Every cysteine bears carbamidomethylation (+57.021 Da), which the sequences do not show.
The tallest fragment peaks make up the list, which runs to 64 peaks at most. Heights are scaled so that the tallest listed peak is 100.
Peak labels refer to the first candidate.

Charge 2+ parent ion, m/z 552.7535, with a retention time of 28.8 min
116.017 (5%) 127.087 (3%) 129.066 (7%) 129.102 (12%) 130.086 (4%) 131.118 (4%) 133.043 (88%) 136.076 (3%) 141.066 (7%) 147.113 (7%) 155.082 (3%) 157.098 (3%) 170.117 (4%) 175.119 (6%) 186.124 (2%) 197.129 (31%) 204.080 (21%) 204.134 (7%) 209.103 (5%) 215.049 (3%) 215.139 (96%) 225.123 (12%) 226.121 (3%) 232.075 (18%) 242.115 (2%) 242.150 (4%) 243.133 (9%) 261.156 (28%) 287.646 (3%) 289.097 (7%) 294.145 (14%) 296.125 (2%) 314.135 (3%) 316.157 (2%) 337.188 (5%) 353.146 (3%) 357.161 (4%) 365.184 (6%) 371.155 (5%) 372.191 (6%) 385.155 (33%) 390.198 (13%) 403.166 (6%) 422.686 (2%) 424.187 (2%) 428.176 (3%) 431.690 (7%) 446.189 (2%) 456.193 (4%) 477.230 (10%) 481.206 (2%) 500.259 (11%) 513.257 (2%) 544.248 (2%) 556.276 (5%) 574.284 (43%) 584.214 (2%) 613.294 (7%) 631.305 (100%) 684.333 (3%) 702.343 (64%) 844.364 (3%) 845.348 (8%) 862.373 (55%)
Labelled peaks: internal GP-CO at 127.087, internal AG at 129.066, y1-H2O at 129.102, y1-NH3 at 130.086, imm C(cam) at 133.043, y1 at 147.113, internal GP at 155.082, y2-H2O at 186.124, internal CA-CO at 204.080, y2 at 204.134, a2 at 215.139, b2-H2O at 225.123, internal CA at 232.075, internal GPS at 242.115, b2 at 243.133, y3 at 261.156, y6(2+) at 287.646, internal CAG at 289.097, internal PSE-H2O at 296.125, internal PSE at 314.135, y7(2+) at 316.157, internal GPSE at 371.155, y4-H2O at 372.191, b3-H2O at 385.155, y4 at 390.198, b3 at 403.166, y9-H2O(2+) at 422.686, internal PSEGG at 428.176, y9(2+) at 431.690, b4-H2O at 456.193, y5 at 477.230, y6-H2O at 556.276, y6 at 574.284, y7-H2O at 613.294, y7 at 631.305, y8-H2O at 684.333, y8 at 702.343, y9-NH3 at 845.348, y9 at 862.373
Proposed peptide: EICAGPSEGGK (confident, 99%)
Formula: C44H73N13O18S; Theoretical neutral mass: 1103.4917 Da; Precursor mass error: +0.7 ppm; Matched intensity: 84%; Neutral mass: 1103.492 Da

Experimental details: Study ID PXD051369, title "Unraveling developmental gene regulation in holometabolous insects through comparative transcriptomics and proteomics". The sample derives from Bombyx mori. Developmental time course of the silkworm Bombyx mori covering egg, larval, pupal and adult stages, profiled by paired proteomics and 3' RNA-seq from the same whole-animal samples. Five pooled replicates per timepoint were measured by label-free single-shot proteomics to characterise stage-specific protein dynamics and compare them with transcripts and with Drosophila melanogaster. Experimental condition: material: whole animal; time: egg, freshly laid (white); stage: egg. Peptides were generated by digestion with trypsin. The instrument in this experiment was Orbitrap Exploris 480; ions were fragmented by HCD.